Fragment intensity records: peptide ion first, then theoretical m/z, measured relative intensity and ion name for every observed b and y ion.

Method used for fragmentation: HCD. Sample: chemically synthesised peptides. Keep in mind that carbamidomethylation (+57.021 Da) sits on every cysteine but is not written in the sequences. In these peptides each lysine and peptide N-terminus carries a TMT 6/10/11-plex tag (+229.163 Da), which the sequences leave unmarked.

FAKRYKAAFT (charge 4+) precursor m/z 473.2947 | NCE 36
  120.066 <8> [y1]
  267.134 <5> [y2]
  321.216 <5> [b4+++]
  377.239 <3> [b1]
  403.270 <6> [b3++]
  448.276 <100> [b2]
  481.321 <3> [b4++]
  481.634 <2> [y8+++]
  505.313 <5> [y9+++]
  518.336 <2> [b7+++]
  542.015 <3> [b8+++]
  562.853 <2> [b5++]
  591.038 <2> [b9+++]
  757.466 <2> [y9++]

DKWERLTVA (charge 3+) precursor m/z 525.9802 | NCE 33
  189.123 <32> [y2]
  345.197 <57> [b1]
  351.731 <35> [b2++]
  444.771 <54> [b3++]
  509.292 <97> [b4++]
  559.356 <29> [y5]
  587.343 <6> [b5++]
  616.372 <100> [y8++]
  688.399 <21> [y6]
  694.409 <13> [b7++]
  874.478 <16> [y7]

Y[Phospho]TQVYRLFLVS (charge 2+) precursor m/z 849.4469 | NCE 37
  205.118 <13> [y2]
  473.200 <43> [b1]
  560.773 <90> [b6++]
  574.248 <13> [b2]
  617.315 <30> [b7++]
  690.849 <96> [b8++]
  702.306 <50> [b3]
  734.456 <19> [y6]
  747.391 <98> [b9++]
  796.926 <75> [b10++]
  801.375 <100> [b4]
  897.519 <23> [y7]
  964.438 <28> [b5]
  996.588 <12> [y8]
  1124.646 <12> [y9]
  1225.694 <25> [y10]
  1380.691 <3> [b8]
  1493.776 <3> [b9]

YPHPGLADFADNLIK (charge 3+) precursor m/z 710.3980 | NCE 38
  314.176 <21> [b3++]
  362.703 <3> [b4++]
  376.276 <74> [y1]
  391.213 <64> [b5++]
  393.234 <45> [b1]
  447.755 <23> [b6++]
  483.274 <16> [b7++]
  489.360 <61> [y2]
  490.286 <13> [b2]
  540.787 <79> [b8++]
  602.444 <21> [y3]
  614.322 <8> [b9++]
  627.345 <100> [b3]
  649.840 <7> [b10++]
  707.354 <20> [b11++]
  716.487 <19> [y4]
  764.375 <9> [b12++]
  781.419 <3> [b5]
  831.514 <20> [y5]
  894.503 <5> [b6]
  902.551 <15> [y6]
  1049.619 <6> [y7]
  1080.568 <4> [b8]
  1164.646 <4> [y8]
  1235.683 <3> [y9]

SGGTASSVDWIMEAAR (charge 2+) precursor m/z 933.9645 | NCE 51
  175.119 <93> [y1]
  246.156 <12> [y2]
  317.193 <59> [y3]
  374.224 <25> [b2]
  431.245 <31> [b3]
  446.236 <6> [y4]
  532.293 <63> [b4]
  577.276 <11> [y5]
  603.330 <49> [b5]
  690.360 <49> [y6]
  777.394 <43> [b7]
  876.440 <46> [y7]
  991.489 <100> [b9]

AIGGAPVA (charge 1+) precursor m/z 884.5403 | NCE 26
  286.176 <4> [y3]
  301.207 <6> [b1]
  414.291 <18> [b2]
  471.313 <6> [b3]
  528.334 <8> [b4]
  584.340 <7> [y7]
  599.371 <100> [b5]
  696.424 <3> [b6]
  795.493 <27> [b7]

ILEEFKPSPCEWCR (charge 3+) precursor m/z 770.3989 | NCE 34
  175.119 <40> [y1]
  343.254 <83> [b1]
  456.338 <14> [b2]
  521.229 <42> [y3]
  585.381 <20> [b3]
  609.879 <100> [b6++]
  658.405 <12> [b7++]
  701.921 <36> [b8++]
  714.424 <26> [b4]
  724.852 <17> [y9++]
  798.387 <25> [y10++]
  830.463 <10> [b10++]
  861.492 <12> [b5]
  862.908 <17> [y11++]
  894.984 <41> [b11++]
  907.355 <20> [y6]
  927.429 <14> [y12++]
  983.971 <47> [y13++]
  1091.440 <59> [y8]

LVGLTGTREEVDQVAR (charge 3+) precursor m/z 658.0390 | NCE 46
  175.119 <100> [y1]
  246.156 <18> [y2]
  343.254 <67> [b1]
  345.224 <8> [y3]
  442.323 <32> [b2]
  473.283 <74> [y4]
  499.344 <79> [b3]
  514.327 <5> [b8++]
  551.286 <3> [y9++]
  578.848 <3> [b9++]
  588.310 <15> [y5]
  612.428 <30> [b4]
  643.369 <20> [b10++]
  680.844 <1> [y12++]
  687.378 <18> [y6]
  692.904 <6> [b11++]
  713.476 <11> [b5]
  750.417 <43> [b12++]
  765.897 <2> [y14++]
  770.497 <8> [b6]
  814.446 <5> [b13++]
  815.431 <4> [y15++]
  816.421 <17> [y7]
  871.545 <3> [b7]
  945.464 <13> [y8]

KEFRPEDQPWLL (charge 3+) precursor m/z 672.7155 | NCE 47
  132.102 <8> [y1]
  245.186 <6> [y2]
  294.218 <3> [b1++]
  358.739 <13> [b2++]
  432.273 <6> [b3++]
  510.324 <12> [b4++]
  558.850 <2> [b5++]
  587.428 <6> [b1]
  623.371 <16> [b6++]
  680.885 <100> [b7++]
  716.471 <7> [b2]
  744.914 <17> [b8++]
  793.441 <4> [b9++]
  863.539 <3> [b3]
  1360.763 <2> [b7]